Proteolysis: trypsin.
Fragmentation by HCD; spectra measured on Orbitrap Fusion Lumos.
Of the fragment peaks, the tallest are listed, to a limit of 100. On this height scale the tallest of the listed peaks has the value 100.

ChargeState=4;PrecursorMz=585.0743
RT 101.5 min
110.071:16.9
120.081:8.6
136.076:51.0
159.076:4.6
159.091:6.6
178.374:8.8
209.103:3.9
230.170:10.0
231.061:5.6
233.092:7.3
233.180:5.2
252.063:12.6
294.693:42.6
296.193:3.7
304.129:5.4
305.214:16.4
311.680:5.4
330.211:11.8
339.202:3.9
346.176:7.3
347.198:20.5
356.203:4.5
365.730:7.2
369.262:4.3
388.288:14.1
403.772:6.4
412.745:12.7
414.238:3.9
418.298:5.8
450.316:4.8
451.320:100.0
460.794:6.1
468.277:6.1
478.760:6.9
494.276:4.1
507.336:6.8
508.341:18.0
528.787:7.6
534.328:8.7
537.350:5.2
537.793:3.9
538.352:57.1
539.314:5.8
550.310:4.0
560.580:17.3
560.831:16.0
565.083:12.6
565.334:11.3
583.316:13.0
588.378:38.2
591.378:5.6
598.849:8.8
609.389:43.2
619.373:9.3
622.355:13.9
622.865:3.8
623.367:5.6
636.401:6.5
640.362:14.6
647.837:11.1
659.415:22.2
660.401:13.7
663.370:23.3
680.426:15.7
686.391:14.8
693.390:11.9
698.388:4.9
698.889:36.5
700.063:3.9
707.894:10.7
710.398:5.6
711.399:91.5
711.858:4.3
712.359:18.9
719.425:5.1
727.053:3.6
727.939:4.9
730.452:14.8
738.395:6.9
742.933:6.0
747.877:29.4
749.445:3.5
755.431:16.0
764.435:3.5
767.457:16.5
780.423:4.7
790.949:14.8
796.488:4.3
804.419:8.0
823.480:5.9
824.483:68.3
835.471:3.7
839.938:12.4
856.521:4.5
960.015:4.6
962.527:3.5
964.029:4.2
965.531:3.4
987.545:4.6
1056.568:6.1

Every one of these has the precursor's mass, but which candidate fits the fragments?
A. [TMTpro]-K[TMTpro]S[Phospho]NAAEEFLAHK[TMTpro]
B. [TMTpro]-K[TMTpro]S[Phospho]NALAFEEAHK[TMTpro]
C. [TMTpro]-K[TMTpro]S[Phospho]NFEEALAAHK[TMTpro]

The answer is C.

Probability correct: 99%
Interpreted peaks:
451.320 → y1
588.378 → y2
294.693 → y2^2+
659.415 → y3
330.211 → y3^2+
730.452 → y4
365.730 → y4^2+
369.262 → b1^2+
583.316 → b4^2+
647.837 → b5^2+
712.359 → b6^2+
747.877 → b7^2+
804.419 → b8^2+
839.938 → b9^2+
403.772 → b2-H3PO4^2+
460.794 → b3-H3PO4^2+
534.328 → b4-H3PO4^2+
598.849 → b5-H3PO4^2+
663.370 → b6-H3PO4^2+
698.889 → b7-H3PO4^2+
755.431 → b8-H3PO4^2+
790.949 → b9-H3PO4^2+
560.580 → precursor-H3PO4^4+
110.071 → imm H
120.081 → imm F
305.214 → intact tag
560.831 → precursor-H3PO4^4+ isotope
Further peaks fit a co-eluting peptide: [TMTpro]-YATALYSAASK[TMTpro]/3 at m/z 585.34, with y2 538.352, b2 539.314, y3 609.389, b3 640.362, y4 680.426, b4 711.399, y5 767.457, b5 824.483, b6 987.545